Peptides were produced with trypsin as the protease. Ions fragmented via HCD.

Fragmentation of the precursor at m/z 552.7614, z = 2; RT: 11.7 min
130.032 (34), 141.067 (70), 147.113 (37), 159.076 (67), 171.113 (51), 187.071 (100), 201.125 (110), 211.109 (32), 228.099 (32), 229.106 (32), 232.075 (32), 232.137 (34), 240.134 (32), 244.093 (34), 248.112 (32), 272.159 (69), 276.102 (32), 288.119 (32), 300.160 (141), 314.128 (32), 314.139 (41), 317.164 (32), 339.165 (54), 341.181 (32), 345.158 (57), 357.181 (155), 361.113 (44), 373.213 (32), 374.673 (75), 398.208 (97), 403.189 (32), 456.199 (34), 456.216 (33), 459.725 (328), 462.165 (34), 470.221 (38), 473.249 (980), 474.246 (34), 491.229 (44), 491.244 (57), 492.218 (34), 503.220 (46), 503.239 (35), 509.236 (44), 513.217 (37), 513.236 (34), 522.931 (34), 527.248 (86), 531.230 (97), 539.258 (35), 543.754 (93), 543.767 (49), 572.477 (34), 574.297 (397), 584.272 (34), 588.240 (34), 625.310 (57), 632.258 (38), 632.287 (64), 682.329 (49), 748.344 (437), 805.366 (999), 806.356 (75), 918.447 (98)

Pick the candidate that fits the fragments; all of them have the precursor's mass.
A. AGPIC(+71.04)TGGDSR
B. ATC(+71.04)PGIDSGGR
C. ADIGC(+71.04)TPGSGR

Best fit: C
Count the b and y ions that match: 1 for A, 2 for B and 14 for C.

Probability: 90%
Fragment assignments: 159.076: a2+; 171.113: int. IG; 187.071: b2+; 232.075: int. GC(+71.04); 232.137: y2+; 272.159: a3+; 276.102: int. C(+71.04)T; 300.160: b3+; 339.165: b4-H2O+; 345.158: int. IGC(+71.04); 357.181: b4+; 374.673: y7++; 403.189: y8++; 456.216: y5-NH3+; 459.725: y9++; 473.249: y5+; 513.217: b5-H2O+; 531.230: b5+; 543.754: precursor-H2O++; 574.297: y6+; 632.258: b6+; 748.344: y7+; 805.366: y8+; 918.447: y9+